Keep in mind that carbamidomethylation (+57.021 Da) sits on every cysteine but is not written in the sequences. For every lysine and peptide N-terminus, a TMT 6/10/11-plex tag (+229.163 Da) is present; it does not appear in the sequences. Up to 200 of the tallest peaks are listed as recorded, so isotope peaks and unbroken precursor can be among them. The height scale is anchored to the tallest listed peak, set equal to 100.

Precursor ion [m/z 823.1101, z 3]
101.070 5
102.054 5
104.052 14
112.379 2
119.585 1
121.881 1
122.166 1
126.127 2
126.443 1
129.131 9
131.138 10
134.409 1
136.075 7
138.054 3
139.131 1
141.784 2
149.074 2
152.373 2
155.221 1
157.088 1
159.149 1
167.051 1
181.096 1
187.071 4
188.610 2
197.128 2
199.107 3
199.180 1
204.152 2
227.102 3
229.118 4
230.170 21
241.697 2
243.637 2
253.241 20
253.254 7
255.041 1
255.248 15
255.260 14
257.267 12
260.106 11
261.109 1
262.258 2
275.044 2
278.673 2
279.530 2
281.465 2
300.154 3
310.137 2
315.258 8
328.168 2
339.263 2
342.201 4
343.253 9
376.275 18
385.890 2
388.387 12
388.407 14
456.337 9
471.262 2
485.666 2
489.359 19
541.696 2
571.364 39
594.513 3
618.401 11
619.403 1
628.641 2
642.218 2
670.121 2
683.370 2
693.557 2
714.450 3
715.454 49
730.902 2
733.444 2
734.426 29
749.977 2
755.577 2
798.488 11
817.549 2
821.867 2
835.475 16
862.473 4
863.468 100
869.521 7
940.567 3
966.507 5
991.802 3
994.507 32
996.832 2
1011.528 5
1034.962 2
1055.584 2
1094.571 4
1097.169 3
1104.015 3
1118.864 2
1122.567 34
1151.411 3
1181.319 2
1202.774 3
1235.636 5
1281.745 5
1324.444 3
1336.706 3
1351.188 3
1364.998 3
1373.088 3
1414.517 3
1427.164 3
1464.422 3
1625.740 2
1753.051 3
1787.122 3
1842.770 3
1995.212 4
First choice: LIDYEMQLLDAAM[+15.9949]PELK (0.99)
Chemical formula: C105[13C]8H185N21[15N]2O33S2 | Matched intensity: 66% | Bond coverage: 11 of 16 | From protein: Malate dehydrogenase (MGAL_10B042068, A0A8B6C2Y2) | Residues: 312-328 | Protein's organism: Mytilus galloprovincialis | Neutral mass: 2466.308 Da
Interpreted peaks: immonium Q = 101.070; immonium E = 102.054; immonium M = 104.052; reporter ion = 126.127; reporter ion = 129.131; reporter ion = 131.138; immonium Y = 136.075; int(DA) = 187.071; int(PE-CO) = 199.107; int(PE) = 227.102; int(ID) = 229.118; whole tag = 230.170; int(MQ) = 260.106; int(MQ) M+1 = 261.109; int(LDA) = 300.154; a(1) = 315.258; int(LLD) = 342.201; b(1) = 343.253; y(1) = 376.275; b(2) = 456.337; y(2) = 489.359; b(3) = 571.364; y(3) = 618.401; y(3) M+1 = 619.403; y(4) = 715.454; b(4) = 734.426; y(5)-CH4SO = 798.488; a(5) = 835.475; b(5) = 863.468; y(6)-CH4SO = 869.521; y(7)-CH4SO = 940.567; b(6) = 994.507; y(8)-CH4SO = 1055.584; a(7) = 1094.571; b(7) = 1122.567

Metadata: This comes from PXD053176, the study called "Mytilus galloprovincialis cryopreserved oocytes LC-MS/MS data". The origin of the sample is Mytilus galloprovincialis. The sample: material: oocytes; multiplexed conditions: seawater control, DMSO 1.5 M, ethylene glycol 1.5 M, each cryoprotectant with flash freezing or monitored slow freezing; fraction: 5. Cleaved with trypsin. The mass spectrometer used for acquisition was LTQ Orbitrap Elite.